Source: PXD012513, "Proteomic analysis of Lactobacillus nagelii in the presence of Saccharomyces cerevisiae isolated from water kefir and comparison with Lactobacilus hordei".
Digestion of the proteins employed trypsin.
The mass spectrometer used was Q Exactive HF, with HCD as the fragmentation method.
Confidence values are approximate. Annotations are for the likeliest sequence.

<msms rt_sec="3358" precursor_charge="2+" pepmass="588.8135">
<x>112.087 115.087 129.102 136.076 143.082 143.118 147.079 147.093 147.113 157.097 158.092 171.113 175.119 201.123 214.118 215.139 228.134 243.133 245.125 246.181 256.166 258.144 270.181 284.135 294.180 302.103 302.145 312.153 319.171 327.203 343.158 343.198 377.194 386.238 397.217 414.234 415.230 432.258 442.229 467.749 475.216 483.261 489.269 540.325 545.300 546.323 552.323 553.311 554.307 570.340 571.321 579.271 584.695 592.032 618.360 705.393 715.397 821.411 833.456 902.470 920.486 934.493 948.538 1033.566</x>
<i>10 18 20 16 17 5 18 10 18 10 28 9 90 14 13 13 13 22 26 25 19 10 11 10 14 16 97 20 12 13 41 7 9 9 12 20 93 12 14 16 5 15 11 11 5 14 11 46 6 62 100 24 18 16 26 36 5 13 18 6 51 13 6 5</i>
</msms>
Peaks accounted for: 112.087 imm(R-NH3), 158.092 y(1)-NH3+, 175.119 y(1)+, 215.139 a(2)+, 243.133 b(2)+, 467.749 y(7)++, 579.271 y(4)+, 821.411 y(6)+, 934.493 y(7)+
Proposed peptide: LELNKFC[Carbamidomethyl]PR (confidence 99%)
Elemental formula: C52H85N15O14S; Calculated monoisotopic mass: 1175.6121 Da; Source protein: Large ribosomal subunit protein bL33 (rpmG, A0A3Q8CXT4); Taxon: Liquorilactobacillus hordei; Residues whose order the peaks leave open: L1-E2, N4-K5, F6-P8
Probably co-isolated: AALSQSPQVFK, charge 2, m/z 588.32; its peaks: 143.082 b(2)+, 147.113 y(1)+, 256.166 b(3)+, 294.180 y(2)+, 343.198 b(4)+, 618.360 y(5)+, 705.393 y(6)+, 833.456 y(7)+, 920.486 y(8)+, 1033.566 y(9)+